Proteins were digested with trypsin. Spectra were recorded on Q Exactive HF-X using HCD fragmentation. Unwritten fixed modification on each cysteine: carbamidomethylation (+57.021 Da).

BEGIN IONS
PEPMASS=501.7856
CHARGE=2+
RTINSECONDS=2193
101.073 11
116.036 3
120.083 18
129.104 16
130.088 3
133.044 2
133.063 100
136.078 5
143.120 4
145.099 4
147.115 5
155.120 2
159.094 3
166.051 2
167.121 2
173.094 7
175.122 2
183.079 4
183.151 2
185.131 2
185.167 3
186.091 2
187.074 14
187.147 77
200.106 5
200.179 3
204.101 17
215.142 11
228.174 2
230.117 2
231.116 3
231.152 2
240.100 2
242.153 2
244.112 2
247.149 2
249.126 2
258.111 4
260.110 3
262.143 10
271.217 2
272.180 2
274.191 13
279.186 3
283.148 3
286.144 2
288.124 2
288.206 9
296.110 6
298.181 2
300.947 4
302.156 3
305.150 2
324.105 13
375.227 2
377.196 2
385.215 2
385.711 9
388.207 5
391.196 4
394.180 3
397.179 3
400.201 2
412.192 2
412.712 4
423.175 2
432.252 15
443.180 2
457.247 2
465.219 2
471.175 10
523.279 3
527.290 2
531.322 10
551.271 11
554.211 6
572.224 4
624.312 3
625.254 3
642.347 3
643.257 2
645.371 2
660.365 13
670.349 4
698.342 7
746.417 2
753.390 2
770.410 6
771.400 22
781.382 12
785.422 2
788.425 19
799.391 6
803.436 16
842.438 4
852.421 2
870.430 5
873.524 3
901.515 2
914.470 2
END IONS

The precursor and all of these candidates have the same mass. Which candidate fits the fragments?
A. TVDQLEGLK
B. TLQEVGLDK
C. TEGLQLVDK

B fits best.

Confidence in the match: firm, 99%
Assignments: imm. Q 101.073, y1-H2O 129.104, y1-NH3 130.088, y1 147.115, a2 187.147, b2 215.142, y2 262.143, internal EVG 286.144, y3 375.227, internal VGLD 385.215, y7-H2O++ 385.711, y4 432.252, y5 531.322, y6-H2O 642.347, y6 660.365, y7-H2O 770.410, y7-NH3 771.400, y7 788.425, y8 901.515